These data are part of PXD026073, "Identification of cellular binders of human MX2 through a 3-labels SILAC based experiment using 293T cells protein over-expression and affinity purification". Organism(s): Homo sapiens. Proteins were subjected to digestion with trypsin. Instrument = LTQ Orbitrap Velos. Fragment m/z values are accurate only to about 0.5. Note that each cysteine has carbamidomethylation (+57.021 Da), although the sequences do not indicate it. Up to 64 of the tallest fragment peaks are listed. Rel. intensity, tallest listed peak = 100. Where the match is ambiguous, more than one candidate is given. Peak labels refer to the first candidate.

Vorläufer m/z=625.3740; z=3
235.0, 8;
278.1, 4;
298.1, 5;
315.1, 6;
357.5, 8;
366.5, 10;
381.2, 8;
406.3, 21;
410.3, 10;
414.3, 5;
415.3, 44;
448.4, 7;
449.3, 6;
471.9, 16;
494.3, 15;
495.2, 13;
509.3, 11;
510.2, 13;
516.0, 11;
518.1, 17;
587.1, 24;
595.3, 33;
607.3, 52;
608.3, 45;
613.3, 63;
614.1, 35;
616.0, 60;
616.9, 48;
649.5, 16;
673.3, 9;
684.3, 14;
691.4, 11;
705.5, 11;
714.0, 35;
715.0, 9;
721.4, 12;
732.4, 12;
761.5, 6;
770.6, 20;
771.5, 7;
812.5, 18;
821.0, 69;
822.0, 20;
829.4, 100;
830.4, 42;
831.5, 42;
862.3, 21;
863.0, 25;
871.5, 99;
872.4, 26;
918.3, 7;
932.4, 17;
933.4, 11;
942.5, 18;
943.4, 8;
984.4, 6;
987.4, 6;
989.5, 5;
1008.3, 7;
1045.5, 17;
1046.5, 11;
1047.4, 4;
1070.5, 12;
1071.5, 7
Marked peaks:
298.1  y5++
315.1  y8+++
381.2  y3
415.3  y7++
471.9  y8++
494.3  y4
595.3  y5
649.5  y11++
673.3  b6-H2O
691.4  b6 or b12++
714.0  y12++
732.4  y6
761.5  y13-H2O++
770.6  y13++
821.0  y14++
829.4  y7
830.4  y7 13C
871.5  y15++
932.4  b8
933.4  b8 13C
942.5  y8
943.4  y8 13C
1045.5  b9
1046.5  b9 13C
1070.5  y9
1071.5  y9 13C
Hits:
1. K(+4.03)TTIENIQLPHTLLSR(+6.02) [99%]
Mass error: -1.5 ppm
Share of listed intensity explained: 48%
Bond coverage: 12 of 15
Taxon: Homo sapiens
Precursor neutral mass: 1873.100 Da
Stretches of unproven order: N6-I7, L14-R16